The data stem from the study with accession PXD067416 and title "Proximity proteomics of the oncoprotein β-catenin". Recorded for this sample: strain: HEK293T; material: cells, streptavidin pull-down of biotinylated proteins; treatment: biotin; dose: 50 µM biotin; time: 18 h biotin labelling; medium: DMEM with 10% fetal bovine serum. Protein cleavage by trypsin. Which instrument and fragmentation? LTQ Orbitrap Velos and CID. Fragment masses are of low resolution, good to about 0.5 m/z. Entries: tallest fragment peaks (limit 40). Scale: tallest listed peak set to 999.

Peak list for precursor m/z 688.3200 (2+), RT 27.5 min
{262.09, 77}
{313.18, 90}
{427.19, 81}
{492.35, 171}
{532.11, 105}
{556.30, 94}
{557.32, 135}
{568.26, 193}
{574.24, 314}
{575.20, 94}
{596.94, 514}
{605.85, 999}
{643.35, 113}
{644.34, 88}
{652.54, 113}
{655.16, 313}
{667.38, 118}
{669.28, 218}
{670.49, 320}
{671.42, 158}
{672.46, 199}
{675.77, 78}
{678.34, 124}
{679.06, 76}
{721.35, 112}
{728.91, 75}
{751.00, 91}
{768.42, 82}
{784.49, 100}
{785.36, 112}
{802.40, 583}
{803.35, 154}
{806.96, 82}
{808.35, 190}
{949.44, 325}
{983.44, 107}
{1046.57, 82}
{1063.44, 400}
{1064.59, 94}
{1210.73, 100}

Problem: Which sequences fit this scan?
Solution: QVPNESFFNFF (almost certain, 99%)

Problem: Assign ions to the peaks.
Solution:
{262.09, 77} ?
{313.18, 90} y2
{427.19, 81} y3
{492.35, 171} ?
{532.11, 105} ?
{556.30, 94} y4-H2O
{557.32, 135} y4-NH3
{568.26, 193} b5
{574.24, 314} y4
{575.20, 94} y4 isotope
{596.94, 514} ?
{605.85, 999} ?
{643.35, 113} ?
{644.34, 88} ?
{652.54, 113} ?
{655.16, 313} b6
{667.38, 118} ?
{669.28, 218} ?
{670.49, 320} ?
{671.42, 158} ?
{672.46, 199} ?
{675.77, 78} ?
{678.34, 124} ?
{679.06, 76} prec-H2O++
{721.35, 112} y5
{728.91, 75} ?
{751.00, 91} ?
{768.42, 82} ?
{784.49, 100} ?
{785.36, 112} b7-NH3
{802.40, 583} b7
{803.35, 154} b7 isotope
{806.96, 82} ?
{808.35, 190} y6
{949.44, 325} b8
{983.44, 107} ?
{1046.57, 82} ?
{1063.44, 400} b9
{1064.59, 94} b9 isotope
{1210.73, 100} ?

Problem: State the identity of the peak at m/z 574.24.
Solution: At m/z 574.24: y4, corresponding to the last 4 residues (FNFF), charge 1+.